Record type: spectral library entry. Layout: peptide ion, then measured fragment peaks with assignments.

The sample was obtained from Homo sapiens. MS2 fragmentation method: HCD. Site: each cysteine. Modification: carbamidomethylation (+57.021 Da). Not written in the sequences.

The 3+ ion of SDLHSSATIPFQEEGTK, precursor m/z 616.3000
m/z 110.071 (I=35)[H immonium]  m/z 120.081 (I=34)[F immonium]  m/z 129.103 (I=116)[y1-H2O]  m/z 130.086 (I=27)[y1-NH3]  m/z 136.076 (I=25)  m/z 147.113 (I=50)[y1]  m/z 217.134 (I=248)[internal PF-CO]  m/z 240.135 (I=14)  m/z 245.129 (I=131)[internal PF]  m/z 253.093 (I=59)
m/z 258.143 (I=18)  m/z 305.182 (I=80)[y3]  m/z 358.161 (I=24)  m/z 369.177 (I=36)  m/z 373.188 (I=71)[internal PFQ]  m/z 391.178 (I=42)[b8-H2O²⁺]  m/z 425.214 (I=33)[a4]  m/z 433.723 (I=40)  m/z 434.223 (I=88)[y4]  m/z 442.727 (I=34)
m/z 447.721 (I=38)[b9-H2O²⁺]  m/z 453.208 (I=55)[b4]  m/z 466.197 (I=65)  m/z 468.228 (I=699)[y8²⁺]  m/z 502.223 (I=45)  m/z 520.335 (I=24)  m/z 540.240 (I=48)[b5]  m/z 545.260 (I=15)[y5-H2O]  m/z 561.273 (I=24)  m/z 563.268 (I=117)[y5]
m/z 565.308 (I=25)  m/z 579.289 (I=92)  m/z 597.292 (I=66)  m/z 622.330 (I=32)  m/z 627.275 (I=25)[b6]  m/z 631.273 (I=54)[internal PFQEE]  m/z 648.310 (I=24)  m/z 673.318 (I=63)[y6-H2O]  m/z 674.300 (I=136)[y6-NH3]  m/z 680.297 (I=57)[b7-H2O]
m/z 691.326 (I=299)[y6]  m/z 698.310 (I=78)[b7]  m/z 701.855 (I=14)  m/z 709.361 (I=93)  m/z 755.336 (I=26)  m/z 763.337 (I=52)[b14-NH3²⁺]  m/z 771.343 (I=33)  m/z 781.348 (I=771)[b8-H2O]  m/z 797.419 (I=27)  m/z 798.411 (I=52)
m/z 799.358 (I=407)[b8]  m/z 808.432 (I=54)  m/z 809.902 (I=15)  m/z 838.395 (I=296)[y7]  m/z 868.424 (I=29)  m/z 869.446 (I=37)  m/z 876.420 (I=63)  m/z 878.405 (I=14)  m/z 894.433 (I=356)[b9-H2O]  m/z 912.445 (I=178)[b9]
m/z 917.433 (I=37)[y8-H2O]  m/z 925.414 (I=49)  m/z 935.448 (I=999)[y8]  m/z 1038.503 (I=33)
P(correct): 0.99

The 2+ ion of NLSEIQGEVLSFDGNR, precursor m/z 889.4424
m/z 155.119 (I=39)  m/z 175.120 (I=58)[y1]  m/z 183.114 (I=75)[internal LS-H2O]  m/z 199.073 (I=16)[internal SE-H2O]  m/z 200.141 (I=512)[a2]  m/z 201.125 (I=28)[internal LS]  m/z 211.110 (I=64)[b2-NH3]  m/z 217.084 (I=124)[internal SE]  m/z 228.136 (I=544)[b2]  m/z 242.152 (I=59)[internal IQ]
m/z 280.131 (I=41)  m/z 297.158 (I=180)[b3-H2O]  m/z 312.157 (I=48)[internal LSE-H2O]  m/z 315.132 (I=33)[internal QGE]  m/z 315.168 (I=83)[b3]  m/z 330.168 (I=131)[internal LSE]  m/z 340.153 (I=39)  m/z 346.186 (I=431)[y3]  m/z 408.190 (I=31)  m/z 409.177 (I=48)
m/z 423.263 (I=30)  m/z 426.202 (I=377)[b4-H2O]  m/z 427.199 (I=58)  m/z 444.213 (I=306)[b4]  m/z 458.226 (I=35)[internal SEIQ]  m/z 461.215 (I=108)[y4]  m/z 512.277 (I=34)  m/z 529.303 (I=90)[a5]  m/z 539.283 (I=45)[b5-H2O]  m/z 540.272 (I=45)[b5-NH3]
m/z 557.297 (I=148)[b5]  m/z 602.294 (I=33)[y11-H2O²⁺]  m/z 608.283 (I=174)[y5]  m/z 644.303 (I=24)  m/z 667.347 (I=15)[b6-H2O]  m/z 668.332 (I=17)[b6-NH3]  m/z 685.358 (I=31)[b6]  m/z 695.317 (I=601)[y6]  m/z 725.353 (I=31)[b7-NH3]  m/z 742.375 (I=28)[b7]
m/z 743.358 (I=16)  m/z 766.423 (I=15)  m/z 768.432 (I=31)  m/z 808.402 (I=477)[y7]  m/z 854.404 (I=15)[b8-NH3]  m/z 871.422 (I=43)[b8]  m/z 907.470 (I=357)[y8]  m/z 953.465 (I=32)[b9-NH3]  m/z 970.499 (I=51)[b9]  m/z 971.487 (I=28)
m/z 1036.515 (I=156)[y9]  m/z 1075.535 (I=44)[y10-H2O]  m/z 1076.506 (I=28)[y10-NH3]  m/z 1083.582 (I=16)[b10]  m/z 1093.537 (I=999)[y10]  m/z 1203.585 (I=115)[y11-H2O]  m/z 1204.571 (I=295)[y11-NH3]  m/z 1221.597 (I=736)[y11]  m/z 1334.681 (I=349)[y12]  m/z 1445.709 (I=15)[y13-H2O]
m/z 1463.736 (I=159)[y13]  m/z 1532.740 (I=18)[y14-H2O]  m/z 1533.731 (I=29)[y14-NH3]  m/z 1550.757 (I=266)[y14]
P(correct): 0.99

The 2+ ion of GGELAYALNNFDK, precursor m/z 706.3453
m/z 115.050 (I=59)[b2]  m/z 147.112 (I=37)[y1]  m/z 175.118 (I=42)  m/z 185.165 (I=119)  m/z 213.159 (I=139)  m/z 226.118 (I=63)  m/z 230.113 (I=182)  m/z 243.133 (I=78)[internal EL]  m/z 244.092 (I=351)[b3]  m/z 262.139 (I=63)[y2]
m/z 300.154 (I=64)[internal GEL]  m/z 315.129 (I=87)  m/z 329.180 (I=69)[a4]  m/z 343.196 (I=54)  m/z 357.175 (I=176)[b4]  m/z 382.208 (I=53)  m/z 383.192 (I=73)  m/z 389.249 (I=49)  m/z 400.218 (I=132)[a5]  m/z 409.207 (I=42)[y3]
m/z 410.202 (I=102)[b5-H2O]  m/z 414.235 (I=50)  m/z 428.213 (I=328)[b5]  m/z 478.187 (I=34)  m/z 523.252 (I=72)[y4]  m/z 546.256 (I=41)  m/z 563.281 (I=59)  m/z 591.265 (I=127)  m/z 600.249 (I=82)  m/z 610.976 (I=239)
m/z 611.313 (I=161)  m/z 611.646 (I=108)  m/z 613.839 (I=78)  m/z 634.318 (I=46)[a7]  m/z 634.657 (I=71)  m/z 634.992 (I=52)  m/z 635.321 (I=68)  m/z 637.293 (I=214)[y5]  m/z 662.315 (I=75)[b7]  m/z 675.786 (I=43)
m/z 697.348 (I=83)  m/z 697.839 (I=55)  m/z 746.860 (I=69)  m/z 747.373 (I=67)  m/z 750.377 (I=350)[y6]  m/z 755.440 (I=141)  m/z 775.393 (I=75)[b8]  m/z 792.433 (I=47)  m/z 803.408 (I=71)[y7-H2O]  m/z 804.394 (I=47)[y7-NH3]
m/z 821.414 (I=585)[y7]  m/z 884.481 (I=100)  m/z 891.417 (I=40)  m/z 915.963 (I=143)  m/z 951.479 (I=56)  m/z 967.449 (I=62)[y8-NH3]  m/z 984.476 (I=999)[y8]  m/z 997.558 (I=72)  m/z 1055.515 (I=533)[y9]  m/z 1068.607 (I=106)
m/z 1071.448 (I=50)  m/z 1168.593 (I=103)[y10]  m/z 1181.694 (I=93)  m/z 1199.500 (I=81)
P(correct): 0.99

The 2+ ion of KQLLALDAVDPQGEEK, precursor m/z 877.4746
m/z 129.104 (I=141)[y1-H2O]  m/z 130.087 (I=11)[y1-NH3]  m/z 136.077 (I=20)  m/z 147.114 (I=21)[y1]  m/z 150.103 (I=12)  m/z 155.119 (I=18)  m/z 160.561 (I=12)  m/z 166.588 (I=15)  m/z 178.476 (I=14)  m/z 197.167 (I=85)
m/z 205.100 (I=13)  m/z 222.125 (I=20)  m/z 239.151 (I=29)[b2-H2O]  m/z 240.136 (I=86)[b2-NH3]  m/z 242.151 (I=30)[internal QL]  m/z 257.162 (I=34)[b2]  m/z 258.146 (I=31)[y2-H2O]  m/z 265.781 (I=14)  m/z 276.158 (I=35)[y2]  m/z 284.011 (I=20)
m/z 338.213 (I=16)  m/z 355.238 (I=21)[internal QLL]  m/z 370.247 (I=96)[b3]  m/z 441.281 (I=21)  m/z 460.679 (I=21)  m/z 462.224 (I=111)[y4]  m/z 483.333 (I=127)[b4]  m/z 536.457 (I=16)  m/z 541.233 (I=36)[internal PQGEE]  m/z 546.316 (I=17)
m/z 554.374 (I=132)[b5]  m/z 558.782 (I=17)  m/z 603.551 (I=18)  m/z 604.945 (I=21)  m/z 667.458 (I=99)[b6]  m/z 668.451 (I=26)  m/z 669.327 (I=21)[y6-H2O]  m/z 687.335 (I=999)[y6]  m/z 782.481 (I=121)[b7]  m/z 802.368 (I=148)[y7]
m/z 846.941 (I=23)  m/z 853.522 (I=35)[b8]  m/z 868.973 (I=41)[parent-NH3²⁺]  m/z 901.431 (I=71)[y8]  m/z 952.593 (I=88)[b9]  m/z 972.485 (I=125)  m/z 973.466 (I=33)  m/z 1067.619 (I=380)[b10]  m/z 1087.500 (I=236)[y10]  m/z 1200.586 (I=211)[y11]
m/z 1271.621 (I=211)[y12]  m/z 1384.701 (I=137)[y13]  m/z 1385.722 (I=81)  m/z 1497.774 (I=171)[y14]  m/z 1626.907 (I=24)
P(correct): 0.99

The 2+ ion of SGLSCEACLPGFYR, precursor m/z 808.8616
m/z 120.080 (I=19)[F immonium]  m/z 133.043 (I=107)[C(cam) immonium]  m/z 133.086 (I=41)  m/z 136.076 (I=36)[Y immonium]  m/z 145.061 (I=77)[b2]  m/z 173.128 (I=40)[internal LS-CO]  m/z 175.119 (I=207)[y1]  m/z 199.071 (I=40)  m/z 201.124 (I=64)[internal LS]  m/z 213.033 (I=50)
m/z 213.124 (I=37)  m/z 220.075 (I=43)[internal SC-CO]  m/z 230.060 (I=29)[internal SC-H2O]  m/z 240.134 (I=52)[b3-H2O]  m/z 248.070 (I=173)[internal SC]  m/z 258.145 (I=195)[b3]  m/z 262.085 (I=37)[internal CE-CO]  m/z 286.104 (I=76)  m/z 290.080 (I=85)[internal CE]  m/z 290.545 (I=19)
m/z 302.149 (I=80)[internal PGF]  m/z 309.156 (I=26)  m/z 316.133 (I=31)  m/z 321.155 (I=30)[y2-NH3]  m/z 327.166 (I=115)[b4-H2O]  m/z 334.694 (I=20)  m/z 338.182 (I=106)[y2]  m/z 343.108 (I=34)[internal CEA-H2O]  m/z 343.143 (I=26)[internal LSC-H2O]  m/z 345.176 (I=107)[b4]
m/z 361.117 (I=150)[internal CEA]  m/z 361.155 (I=29)[internal LSC]  m/z 362.204 (I=26)  m/z 377.112 (I=132)[internal SCE]  m/z 383.254 (I=21)  m/z 400.166 (I=19)  m/z 412.534 (I=19)  m/z 413.202 (I=19)  m/z 430.139 (I=36)  m/z 437.219 (I=45)
m/z 448.149 (I=69)[internal SCEA]  m/z 465.177 (I=42)  m/z 465.212 (I=27)[internal PGFY]  m/z 476.145 (I=21)  m/z 485.148 (I=21)  m/z 485.251 (I=19)[y3]  m/z 542.272 (I=73)[y4]  m/z 573.740 (I=21)  m/z 574.192 (I=30)  m/z 579.294 (I=44)
m/z 616.240 (I=34)[b6-H2O]  m/z 622.299 (I=181)[y5-NH3]  m/z 639.325 (I=999)[y5]  m/z 718.584 (I=19)  m/z 735.385 (I=43)[y6-NH3]  m/z 752.408 (I=265)[y6]  m/z 912.440 (I=409)[y7]  m/z 983.476 (I=514)[y8]  m/z 1094.513 (I=36)[y9-H2O]  m/z 1112.519 (I=320)[y9]
m/z 1272.546 (I=195)[y10]  m/z 1341.581 (I=31)[y11-H2O]  m/z 1342.573 (I=32)[y11-H2O M+1]  m/z 1359.581 (I=208)[y11]
P(correct): 0.99

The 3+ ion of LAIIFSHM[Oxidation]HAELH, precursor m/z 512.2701
m/z 110.072 (I=384)[H immonium]  m/z 111.045 (I=51)  m/z 120.082 (I=124)[F immonium]  m/z 129.055 (I=103)  m/z 129.103 (I=245)  m/z 130.087 (I=92)  m/z 136.076 (I=222)  m/z 147.066 (I=52)  m/z 147.114 (I=59)  m/z 156.078 (I=999)[y1]
m/z 157.134 (I=675)[a2]  m/z 175.120 (I=94)  m/z 185.130 (I=678)[b2]  m/z 199.182 (I=355)[internal II-CO]  m/z 215.140 (I=66)  m/z 226.119 (I=68)[y4-H2O²⁺]  m/z 227.176 (I=139)[internal II]  m/z 233.165 (I=75)  m/z 251.152 (I=72)[y2-H2O]  m/z 253.192 (I=68)
m/z 269.162 (I=290)[y2]  m/z 272.173 (I=50)  m/z 298.214 (I=204)[b3]  m/z 313.723 (I=294)  m/z 372.169 (I=50)[internal FSH]  m/z 398.206 (I=70)[y3]  m/z 413.703 (I=113)[y7-CH4SO²⁺]  m/z 445.703 (I=217)[y7²⁺]  m/z 452.335 (I=63)  m/z 457.218 (I=130)[y8-CH4SO²⁺]
m/z 469.243 (I=91)[y4]  m/z 480.331 (I=72)  m/z 489.218 (I=244)[y8²⁺]  m/z 498.342 (I=52)  m/z 521.749 (I=56)  m/z 530.755 (I=353)[y9-CH4SO²⁺]  m/z 541.762 (I=55)  m/z 553.746 (I=108)[y9-H2O²⁺]  m/z 562.754 (I=626)[y9²⁺]  m/z 587.297 (I=229)[y10-CH4SO²⁺]
m/z 606.303 (I=150)[y5]  m/z 619.296 (I=481)[y10²⁺]  m/z 643.840 (I=154)[y11-CH4SO²⁺]  m/z 675.838 (I=260)[y11²⁺]  m/z 679.359 (I=99)[y12-CH4SO²⁺]  m/z 684.342 (I=70)  m/z 689.340 (I=118)[y6-CH4SO]  m/z 711.358 (I=166)[y12²⁺]  m/z 753.340 (I=112)[y6]  m/z 792.350 (I=52)
m/z 822.361 (I=60)  m/z 826.398 (I=67)[y7-CH4SO]  m/z 856.343 (I=91)  m/z 890.391 (I=70)[y7]  m/z 905.432 (I=123)  m/z 913.431 (I=83)[y8-CH4SO]  m/z 969.427 (I=189)  m/z 977.432 (I=134)[y8]  m/z 1018.519 (I=90)  m/z 1042.973 (I=56)
m/z 1060.504 (I=77)[y9-CH4SO]  m/z 1082.514 (I=160)  m/z 1124.491 (I=101)[y9]  m/z 1195.613 (I=70)
P(correct): 0.99